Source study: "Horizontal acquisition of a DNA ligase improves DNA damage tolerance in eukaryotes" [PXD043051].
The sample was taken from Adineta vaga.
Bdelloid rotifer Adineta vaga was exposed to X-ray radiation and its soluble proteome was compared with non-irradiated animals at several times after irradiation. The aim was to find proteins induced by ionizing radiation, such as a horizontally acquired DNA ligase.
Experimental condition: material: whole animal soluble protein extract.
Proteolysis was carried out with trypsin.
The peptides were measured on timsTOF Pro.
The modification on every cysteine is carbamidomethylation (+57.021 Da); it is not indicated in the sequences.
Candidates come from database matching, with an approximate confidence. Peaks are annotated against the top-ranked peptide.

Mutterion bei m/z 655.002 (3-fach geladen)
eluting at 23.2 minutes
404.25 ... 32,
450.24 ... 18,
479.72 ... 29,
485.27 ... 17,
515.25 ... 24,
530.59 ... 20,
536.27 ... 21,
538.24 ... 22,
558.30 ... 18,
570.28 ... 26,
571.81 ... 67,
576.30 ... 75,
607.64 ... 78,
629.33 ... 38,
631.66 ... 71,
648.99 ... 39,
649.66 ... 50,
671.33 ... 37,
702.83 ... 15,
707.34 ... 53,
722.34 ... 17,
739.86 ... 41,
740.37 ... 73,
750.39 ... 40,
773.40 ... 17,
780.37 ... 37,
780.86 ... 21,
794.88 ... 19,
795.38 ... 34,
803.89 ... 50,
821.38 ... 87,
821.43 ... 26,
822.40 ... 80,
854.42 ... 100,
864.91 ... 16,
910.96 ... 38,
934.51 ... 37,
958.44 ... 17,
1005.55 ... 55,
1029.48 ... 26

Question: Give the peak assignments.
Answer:
404.25 → y(4)
576.30 → y(6)
707.34 → y(7)
821.38 → y(8)
958.44 → y(9)
479.72 → y(9) 2+
1029.48 → y(10)
515.25 → y(10) 2+
671.33 → y(13) 2+
739.86 → y(14) 2+
803.89 → y(15) 2+
854.42 → y(16) 2+
910.96 → y(17) 2+
607.64 → y(17) 3+
485.27 → b(5)
750.39 → b(7)
821.43 → b(8)
934.51 → b(9)
1005.55 → b(10)
571.81 → b(11) 2+
780.37 → b(15) 2+
794.88 → y(15)-H2O 2+
795.38 → y(15)-NH3 2+
864.91 → b(17)-NH3 2+
648.99 → precursor-H2O 3+
740.37 → y(14) 2+ iso1

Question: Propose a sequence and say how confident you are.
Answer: AALTQHQAIAHNMGDVSAK (0.99)